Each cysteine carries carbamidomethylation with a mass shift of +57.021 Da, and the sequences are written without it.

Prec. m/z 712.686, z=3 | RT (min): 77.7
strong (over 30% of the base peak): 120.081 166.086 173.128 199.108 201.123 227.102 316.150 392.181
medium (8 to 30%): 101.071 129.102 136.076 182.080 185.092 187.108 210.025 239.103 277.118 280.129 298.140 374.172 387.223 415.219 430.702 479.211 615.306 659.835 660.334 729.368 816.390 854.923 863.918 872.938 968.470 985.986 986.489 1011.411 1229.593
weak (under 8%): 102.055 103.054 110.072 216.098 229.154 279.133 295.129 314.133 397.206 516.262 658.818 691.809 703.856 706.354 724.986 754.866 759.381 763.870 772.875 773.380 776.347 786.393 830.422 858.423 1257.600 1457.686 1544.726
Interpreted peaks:
166.086  y1 +F
295.129  y2 +E
392.181  y3 +P
479.211  y4 +S
968.470  y18++
201.123  b2 +TV
316.150  b3 +D
415.219  b4 +V
516.262  b5 +T
858.423  b8 +GRE
986.489  b10 +GA
615.306  b12++ +KD
729.368  b14++ +ID
872.938  b17++ +ISS
985.986  b19++ +PE
277.118  y2-H2O
374.172  y3-H2O
776.347  y7-H2O
773.380  y14-H2O++
298.140  b3-H2O
397.206  b4-H2O
173.128  a2
387.223  a4
185.092  internal SP
199.108  internal PE-CO
227.102  internal PE
314.133  internal SPE
102.055  imm. E
120.081  imm. F
Putative peptide: TVDVTGREGAKDIDISSPEF 0.99
Chemical formula: C91H146N24O35
Explained intensity: 71%
Bond coverage: 12 of 19
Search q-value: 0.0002
Protein match: Neuroblast differentiation-associated protein AHNAK (AHNAK, Q09666)
Organism: Homo sapiens

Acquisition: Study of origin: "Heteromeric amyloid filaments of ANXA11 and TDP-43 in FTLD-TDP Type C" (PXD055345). The sample was taken from Homo sapiens. Sample details: material: prefrontal cortex, sarkosyl-insoluble filament extract; clinical group: FTLD-TDP type C; extract: sarkosyl-insoluble, chymotrypsin digest; fraction: 2. The proteins were cleaved with chymotrypsin. Peptides were fragmented with HCD and the spectra were recorded on Q Exactive Plus.